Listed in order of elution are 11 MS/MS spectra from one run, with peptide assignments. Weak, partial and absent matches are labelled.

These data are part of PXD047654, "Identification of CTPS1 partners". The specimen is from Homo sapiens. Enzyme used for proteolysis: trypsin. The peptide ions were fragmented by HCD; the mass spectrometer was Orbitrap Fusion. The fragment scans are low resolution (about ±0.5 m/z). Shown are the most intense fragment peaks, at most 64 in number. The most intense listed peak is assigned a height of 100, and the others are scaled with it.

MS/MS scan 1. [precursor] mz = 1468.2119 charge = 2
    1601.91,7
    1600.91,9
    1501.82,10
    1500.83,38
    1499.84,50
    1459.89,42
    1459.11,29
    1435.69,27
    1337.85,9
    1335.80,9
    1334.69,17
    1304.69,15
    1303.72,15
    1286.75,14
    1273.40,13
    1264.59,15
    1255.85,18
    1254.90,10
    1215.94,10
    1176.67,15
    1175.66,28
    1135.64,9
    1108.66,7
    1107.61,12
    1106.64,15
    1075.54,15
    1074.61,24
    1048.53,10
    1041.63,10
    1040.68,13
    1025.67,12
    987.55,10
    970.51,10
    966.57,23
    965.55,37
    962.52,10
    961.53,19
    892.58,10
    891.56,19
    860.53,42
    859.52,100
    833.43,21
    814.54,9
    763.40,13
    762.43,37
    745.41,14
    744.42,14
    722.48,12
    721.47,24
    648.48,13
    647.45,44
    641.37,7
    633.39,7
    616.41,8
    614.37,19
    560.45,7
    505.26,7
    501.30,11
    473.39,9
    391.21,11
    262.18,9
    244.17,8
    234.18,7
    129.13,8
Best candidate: NFENKEAQSSQATPVQTSQPDSSNIVK at M+1 - 0.99
Labelled peaks:
473.39  y4
560.45  y5
647.45  y6
859.52  y8
987.55  y9
1074.61  y10
1175.66  y11
1303.72  y12
1499.84  y14
1600.91  y15
1215.94  y23²⁺
262.18  b2
391.21  b3
505.26  b4
633.39  b5
833.43  b7
961.53  b8
1048.53  b9
1135.64  b10
1334.69  b12
1435.69  b13
129.13  y1-H2O
970.51  y9-NH3
1286.75  y12-NH3
891.56  y17-H2O²⁺
244.17  b2-H2O
616.41  b5-NH3
965.55  b18-H2O²⁺
234.18  a2
744.42  b6-H2O or y7-H2O
762.43  y7 or b6
648.48  y6+i
860.53  y8+i
962.52  b8+i
1075.54  y10+i
1176.67  y11+i
1304.69  y12+i
1335.80  b12+i
1500.83  y14+i
1601.91  y15+i

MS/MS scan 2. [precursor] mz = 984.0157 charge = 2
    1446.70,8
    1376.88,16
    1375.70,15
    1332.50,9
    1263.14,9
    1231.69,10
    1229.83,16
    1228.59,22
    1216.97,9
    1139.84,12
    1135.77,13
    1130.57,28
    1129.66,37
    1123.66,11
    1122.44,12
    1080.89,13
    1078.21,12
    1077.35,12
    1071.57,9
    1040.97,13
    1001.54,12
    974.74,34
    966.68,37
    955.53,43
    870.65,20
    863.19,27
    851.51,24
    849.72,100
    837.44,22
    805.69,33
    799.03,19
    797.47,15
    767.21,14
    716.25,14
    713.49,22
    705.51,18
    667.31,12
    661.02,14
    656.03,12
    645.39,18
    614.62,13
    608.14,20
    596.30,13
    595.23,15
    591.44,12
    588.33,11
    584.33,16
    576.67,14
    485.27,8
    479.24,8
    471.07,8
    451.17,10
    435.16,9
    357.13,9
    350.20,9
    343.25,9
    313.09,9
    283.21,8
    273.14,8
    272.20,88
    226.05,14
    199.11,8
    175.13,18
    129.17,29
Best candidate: LKDYAFVHFEDRGAAVK at M+1 - 0.99
Labelled peaks:
716.25  y7
1129.66  y10
1228.59  y11
1375.70  y12
1446.70  y13
805.69  y14²⁺
863.19  y15²⁺
357.13  b3
591.44  b5
837.44  b7
129.17  y1-H2O
584.33  y6-NH3
974.74  p-H2O²⁺
1130.57  y10+i
1376.88  y12+i

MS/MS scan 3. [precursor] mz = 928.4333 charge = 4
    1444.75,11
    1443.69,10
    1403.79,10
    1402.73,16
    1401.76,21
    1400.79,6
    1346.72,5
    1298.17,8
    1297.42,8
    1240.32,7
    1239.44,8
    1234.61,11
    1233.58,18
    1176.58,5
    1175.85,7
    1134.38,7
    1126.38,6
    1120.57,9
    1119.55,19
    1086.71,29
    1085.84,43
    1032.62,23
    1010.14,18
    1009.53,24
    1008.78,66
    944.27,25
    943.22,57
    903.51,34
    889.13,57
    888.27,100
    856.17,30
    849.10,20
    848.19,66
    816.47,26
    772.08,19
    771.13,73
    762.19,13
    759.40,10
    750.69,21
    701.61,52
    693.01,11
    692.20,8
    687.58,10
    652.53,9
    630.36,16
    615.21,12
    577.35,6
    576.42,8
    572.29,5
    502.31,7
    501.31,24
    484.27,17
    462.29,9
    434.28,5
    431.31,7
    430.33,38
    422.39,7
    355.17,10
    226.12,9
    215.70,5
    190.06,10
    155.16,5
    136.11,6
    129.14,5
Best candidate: KQSQESRMPETVPQEEMPGPPLNSESGEEAPTGR at M+1 - 0.90
Labelled peaks:
430.33  y4
215.70  y4²⁺
501.31  y5
630.36  y6
759.40  y7
816.47  y8
903.51  y9
1032.62  y10
1119.55  y11
1233.58  y12
1346.72  y13
1443.69  y14
771.13  y15²⁺
848.19  y17²⁺
129.14  b2²⁺
1401.76  b12
701.61  b12²⁺
943.22  b16²⁺
1008.78  b17²⁺
1085.84  b19²⁺
1134.38  b20²⁺
1239.44  b22²⁺
484.27  y5-NH3
431.31  y4+i
502.31  y5+i
1120.57  y11+i
1234.61  y12+i
1402.73  b12+i

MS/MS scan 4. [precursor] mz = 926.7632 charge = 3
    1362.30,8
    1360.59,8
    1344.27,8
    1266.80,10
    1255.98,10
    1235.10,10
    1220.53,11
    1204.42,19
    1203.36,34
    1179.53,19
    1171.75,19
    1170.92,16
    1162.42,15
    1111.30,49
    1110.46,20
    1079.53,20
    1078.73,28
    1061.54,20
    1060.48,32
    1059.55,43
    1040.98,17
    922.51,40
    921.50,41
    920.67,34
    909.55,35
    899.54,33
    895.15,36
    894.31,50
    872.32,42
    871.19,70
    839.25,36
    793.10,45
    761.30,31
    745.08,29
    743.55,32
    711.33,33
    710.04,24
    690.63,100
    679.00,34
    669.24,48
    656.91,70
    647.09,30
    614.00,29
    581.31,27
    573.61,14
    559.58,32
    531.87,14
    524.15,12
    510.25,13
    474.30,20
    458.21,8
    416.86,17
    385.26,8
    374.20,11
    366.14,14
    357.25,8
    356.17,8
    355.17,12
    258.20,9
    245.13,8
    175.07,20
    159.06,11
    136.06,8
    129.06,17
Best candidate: TGSQGQC(triox)TQVRVEFM(ox)DDTSRSIIR - 0.85 / something unlisted - 0.15
Labelled peaks:
175.07  y1
245.13  y4²⁺
366.14  y6²⁺
416.86  y7²⁺
474.30  y8²⁺
531.87  y9²⁺
679.00  y11²⁺
743.55  y12²⁺
793.10  y13²⁺
871.19  y14²⁺
581.31  y14³⁺
920.67  y15²⁺
614.00  y15³⁺
656.91  y16³⁺
690.63  y17³⁺
1110.46  y18²⁺
1203.36  y20²⁺
159.06  b2
374.20  b4
710.04  b7

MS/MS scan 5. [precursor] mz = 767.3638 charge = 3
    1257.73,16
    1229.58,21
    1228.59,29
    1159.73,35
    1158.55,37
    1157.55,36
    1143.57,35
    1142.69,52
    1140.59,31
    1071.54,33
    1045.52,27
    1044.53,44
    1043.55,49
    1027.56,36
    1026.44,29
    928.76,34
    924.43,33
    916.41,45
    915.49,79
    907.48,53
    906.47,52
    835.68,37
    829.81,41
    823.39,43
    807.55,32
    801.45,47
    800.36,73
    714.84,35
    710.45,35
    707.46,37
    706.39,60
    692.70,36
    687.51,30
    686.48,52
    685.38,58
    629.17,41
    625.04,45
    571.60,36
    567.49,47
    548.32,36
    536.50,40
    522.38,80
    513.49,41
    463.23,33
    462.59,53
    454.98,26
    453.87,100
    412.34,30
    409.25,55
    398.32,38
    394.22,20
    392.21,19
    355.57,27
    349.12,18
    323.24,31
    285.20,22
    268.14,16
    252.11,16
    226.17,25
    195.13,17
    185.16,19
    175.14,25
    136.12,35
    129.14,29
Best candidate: DDSHRVITFANQDDYISFR at M+1 - 0.99
Labelled peaks:
175.14  y1
409.25  y3
522.38  y4
685.38  y5
800.36  y6
915.49  y7
1043.55  y8
1157.55  y9
1228.59  y10
710.45  b6
355.57  b6²⁺
823.39  b7
412.34  b7²⁺
924.43  b8
1071.54  b9
536.50  b9²⁺
1142.69  b10
629.17  b11²⁺
392.21  y3-NH3
906.47  b8-H2O
462.59  b12³⁺ or b8²⁺
136.12  imm. Y
801.45  y6+i
916.41  y7+i
1143.57  b10+i
1229.58  y10+i

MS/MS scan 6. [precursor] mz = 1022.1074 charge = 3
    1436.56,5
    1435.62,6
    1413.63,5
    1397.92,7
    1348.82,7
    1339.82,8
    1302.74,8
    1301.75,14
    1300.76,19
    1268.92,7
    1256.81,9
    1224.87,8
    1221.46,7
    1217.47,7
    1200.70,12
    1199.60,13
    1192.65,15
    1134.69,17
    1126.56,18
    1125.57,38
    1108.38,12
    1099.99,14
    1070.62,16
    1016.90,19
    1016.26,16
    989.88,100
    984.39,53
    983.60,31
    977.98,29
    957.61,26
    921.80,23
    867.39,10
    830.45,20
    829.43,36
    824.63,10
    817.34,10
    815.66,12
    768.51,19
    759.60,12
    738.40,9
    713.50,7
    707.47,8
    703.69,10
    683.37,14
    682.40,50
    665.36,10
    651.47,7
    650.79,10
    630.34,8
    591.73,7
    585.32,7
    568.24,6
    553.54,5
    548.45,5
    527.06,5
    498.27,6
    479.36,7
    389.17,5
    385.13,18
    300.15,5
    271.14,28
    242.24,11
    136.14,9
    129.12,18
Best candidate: DTYSDRSGSSS(ph)PDSEITELKFPSINHD - 0.60 / DTYSDRS(ph)GSSSPDSEITELKFPSINHD - 0.10 / DTYSDRSGS(ph)SSPDSEITELKFPSINHD - 0.10 / DTYSDRSGSS(ph)SPDSEITELKFPSINHD - 0.05
Positional isomers that this scan does not fully resolve.
Labelled peaks (top candidate):
271.14  y2
385.13  y3
498.27  y4
585.32  y5
682.40  y6
829.43  y7
957.61  y8
479.36  y8²⁺
1070.62  y9
1199.60  y10
1300.76  y11
650.79  y11²⁺
707.47  y12²⁺
815.66  y14²⁺
921.80  y16²⁺
738.40  b6
1435.62  b13
1397.92  b25²⁺
568.24  y5-NH3
665.36  y6-NH3
1125.57  b11-H3PO4
817.34  b15-H2O²⁺
1348.82  b25-H3PO4²⁺
977.98  b26³⁺ or y26-H2O³⁺
989.88  p-H3PO4³⁺
1016.26  p-H2O³⁺
136.14  imm. Y
683.37  y6+i
830.45  y7+i
1126.56  b11-H3PO4+i
1200.70  y10+i
1301.75  y11+i
1436.56  b13+i

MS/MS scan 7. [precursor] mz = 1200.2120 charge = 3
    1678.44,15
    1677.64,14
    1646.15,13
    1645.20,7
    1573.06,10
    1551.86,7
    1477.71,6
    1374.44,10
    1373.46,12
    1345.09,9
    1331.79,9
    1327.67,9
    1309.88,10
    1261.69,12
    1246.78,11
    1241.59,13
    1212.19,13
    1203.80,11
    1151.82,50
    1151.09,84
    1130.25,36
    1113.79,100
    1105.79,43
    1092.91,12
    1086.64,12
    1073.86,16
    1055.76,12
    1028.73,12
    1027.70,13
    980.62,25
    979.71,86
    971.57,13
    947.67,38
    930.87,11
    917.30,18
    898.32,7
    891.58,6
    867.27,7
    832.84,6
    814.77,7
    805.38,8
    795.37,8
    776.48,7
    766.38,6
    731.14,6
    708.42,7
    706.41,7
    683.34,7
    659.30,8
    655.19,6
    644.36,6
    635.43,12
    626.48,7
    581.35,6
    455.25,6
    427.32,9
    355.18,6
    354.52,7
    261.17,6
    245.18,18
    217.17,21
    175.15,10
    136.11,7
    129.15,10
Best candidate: FPPLGGGGGIGYEANPGVPPATMSGSMMGSDM(ox)RTER at M+1 - 0.45 / FPPLGGGGGIGYEAN(deam)PGVPPATMSGSMMGSDM(ox)RTER - 0.35 / something unlisted - 0.20
Deamidation and a 13C precursor both add about 1 Da.
Labelled peaks (top candidate):
175.15  y1
708.42  y5
731.14  y13²⁺
930.87  y17²⁺
979.71  y18²⁺
1105.79  y21²⁺
1086.64  y33³⁺
1677.64  y34²⁺
1151.09  y35³⁺
245.18  b2
455.25  b4
626.48  b7
683.34  b8
805.38  y6-H2O
947.67  y27-H2O³⁺
1477.71  y29-H2O²⁺
1241.59  b27-H2O²⁺
217.17  a2
427.32  a4 or b10²⁺
1373.46  y12 or y26²⁺
136.11  imm. Y

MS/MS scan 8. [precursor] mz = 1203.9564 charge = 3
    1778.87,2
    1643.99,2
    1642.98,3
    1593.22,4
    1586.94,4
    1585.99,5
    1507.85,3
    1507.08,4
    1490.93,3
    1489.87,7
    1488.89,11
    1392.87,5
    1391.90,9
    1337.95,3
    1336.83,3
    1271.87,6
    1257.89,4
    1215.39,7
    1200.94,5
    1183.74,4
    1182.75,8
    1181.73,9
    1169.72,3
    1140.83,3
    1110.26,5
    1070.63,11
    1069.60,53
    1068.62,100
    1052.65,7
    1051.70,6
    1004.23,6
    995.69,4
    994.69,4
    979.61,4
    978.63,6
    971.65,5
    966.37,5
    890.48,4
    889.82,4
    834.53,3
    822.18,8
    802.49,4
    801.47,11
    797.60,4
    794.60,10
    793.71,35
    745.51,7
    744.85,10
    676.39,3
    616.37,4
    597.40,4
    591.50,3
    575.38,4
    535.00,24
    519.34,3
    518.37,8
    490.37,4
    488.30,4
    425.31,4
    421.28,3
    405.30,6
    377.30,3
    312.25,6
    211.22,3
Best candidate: TPLLGDGPRAPFNQEGQSTGPPPLIPGLGQQGAQGR at M+1 - 0.65 / TPLLGDGPRAPFNQEGQ(deam)STGPPPLIPGLGQQGAQGR - 0.05 / something unlisted - 0.30
Deamidation and a 13C precursor both add about 1 Da.
Labelled peaks (top candidate):
488.30  y5
616.37  y6
801.47  y8
971.65  y10
1068.62  y11
535.00  y11²⁺
1181.73  y12
591.50  y12²⁺
1391.90  y14
1488.89  y15
744.85  y15²⁺
1585.99  y16
793.71  y16²⁺
1642.98  y17
822.18  y17²⁺
1507.08  y30²⁺
312.25  b3
425.31  b4
597.40  b6
978.63  b10
1336.83  b13
797.60  b15²⁺
1778.87  b17
1051.70  y11-NH3
802.49  y8+i
979.61  b10+i
1069.60  y11+i
1182.75  y12+i
1337.95  b13+i
1392.87  y14+i
1489.87  y15+i
1586.94  y16+i
1643.99  y17+i

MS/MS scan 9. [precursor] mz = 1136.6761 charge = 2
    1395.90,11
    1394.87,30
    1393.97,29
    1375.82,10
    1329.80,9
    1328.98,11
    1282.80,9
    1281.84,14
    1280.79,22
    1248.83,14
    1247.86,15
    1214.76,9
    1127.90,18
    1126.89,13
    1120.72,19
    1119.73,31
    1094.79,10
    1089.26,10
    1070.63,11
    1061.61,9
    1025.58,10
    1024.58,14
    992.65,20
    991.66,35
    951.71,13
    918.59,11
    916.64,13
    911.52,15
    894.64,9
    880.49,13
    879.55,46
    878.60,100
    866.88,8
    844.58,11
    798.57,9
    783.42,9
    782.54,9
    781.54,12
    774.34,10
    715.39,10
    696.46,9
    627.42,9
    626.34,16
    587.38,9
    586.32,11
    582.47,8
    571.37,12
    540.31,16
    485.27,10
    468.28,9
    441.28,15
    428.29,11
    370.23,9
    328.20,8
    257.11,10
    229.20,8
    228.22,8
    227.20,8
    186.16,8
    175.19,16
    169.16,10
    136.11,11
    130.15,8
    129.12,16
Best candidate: NAAIAVLEELKKLPPLPAVER at M+1 - 0.99
Labelled peaks:
175.19  y1
571.37  y5
781.54  y7
878.60  y8
991.66  y9
1119.73  y10
1247.86  y11
951.71  y17²⁺
186.16  b2
257.11  b3
370.23  b4
441.28  b5
540.31  b6
911.52  b9
1024.58  b10
1280.79  b12
1393.97  b13
169.16  b2-NH3
1375.82  b13-H2O
879.55  y8+i
992.65  y9+i
1025.58  b10+i
1120.72  y10+i
1248.83  y11+i
1281.84  b12+i
1394.87  b13+i

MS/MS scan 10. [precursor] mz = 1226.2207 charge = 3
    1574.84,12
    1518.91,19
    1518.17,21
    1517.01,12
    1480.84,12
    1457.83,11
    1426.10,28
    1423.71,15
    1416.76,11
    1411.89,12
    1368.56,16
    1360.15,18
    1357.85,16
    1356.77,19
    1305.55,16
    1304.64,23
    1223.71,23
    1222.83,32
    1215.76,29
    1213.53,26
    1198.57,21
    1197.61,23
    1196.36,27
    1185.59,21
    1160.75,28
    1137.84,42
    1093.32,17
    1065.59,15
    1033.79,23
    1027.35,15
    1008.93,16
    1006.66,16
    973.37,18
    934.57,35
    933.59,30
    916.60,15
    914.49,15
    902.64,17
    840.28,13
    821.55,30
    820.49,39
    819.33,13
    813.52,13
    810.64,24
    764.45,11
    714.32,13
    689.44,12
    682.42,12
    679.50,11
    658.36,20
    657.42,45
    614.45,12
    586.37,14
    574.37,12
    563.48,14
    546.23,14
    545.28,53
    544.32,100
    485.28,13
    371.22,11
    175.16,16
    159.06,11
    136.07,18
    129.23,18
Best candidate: QGMSHGELSSEAYNQVWEECYSQVLYLPGQSR at M+1 - 0.85 / something unlisted - 0.15
Labelled peaks:
175.16  y1
544.32  y5
657.42  y6
820.49  y7
933.59  y8
1160.75  y10
1093.32  y18²⁺
840.28  b8
689.44  b13²⁺
810.64  b15²⁺
1222.83  y20-H2O²⁺
1197.61  b12-NH3
136.07  imm. Y
159.06  imm. W
658.36  y6+i
1198.57  b12-NH3+i

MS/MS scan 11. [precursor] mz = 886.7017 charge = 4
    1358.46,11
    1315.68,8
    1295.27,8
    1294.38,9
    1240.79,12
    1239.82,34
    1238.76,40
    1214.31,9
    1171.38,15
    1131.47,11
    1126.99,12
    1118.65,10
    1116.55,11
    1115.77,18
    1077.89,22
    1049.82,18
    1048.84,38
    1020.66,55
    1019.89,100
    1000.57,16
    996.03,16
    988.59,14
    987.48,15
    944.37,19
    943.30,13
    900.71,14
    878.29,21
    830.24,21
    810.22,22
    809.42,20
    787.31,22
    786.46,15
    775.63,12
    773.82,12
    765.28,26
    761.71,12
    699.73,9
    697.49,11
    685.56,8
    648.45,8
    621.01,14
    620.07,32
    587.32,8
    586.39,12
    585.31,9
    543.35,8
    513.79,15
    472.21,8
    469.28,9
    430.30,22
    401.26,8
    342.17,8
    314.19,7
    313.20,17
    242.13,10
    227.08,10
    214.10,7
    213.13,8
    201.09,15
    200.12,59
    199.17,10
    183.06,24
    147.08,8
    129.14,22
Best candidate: AQLSSPEDQDDQDDIKVSSFVPDLKELLPSVK at M+1 - 0.99
Labelled peaks:
147.08  y1
430.30  y4
543.35  y5
1238.76  y11
620.07  y11²⁺
830.24  y15²⁺
1000.57  y18²⁺
1294.38  y23²⁺
1358.46  y24²⁺
987.48  y26³⁺
1019.89  y27³⁺
1077.89  y29³⁺
200.12  b2
313.20  b3
1315.68  b24²⁺
129.14  y1-H2O
183.06  b2-NH3
469.28  b5-H2O
786.46  y14²⁺ or y21³⁺
943.30  b17²⁺ or y17²⁺
1048.84  y28³⁺ or y19-H2O²⁺
1239.82  y11+i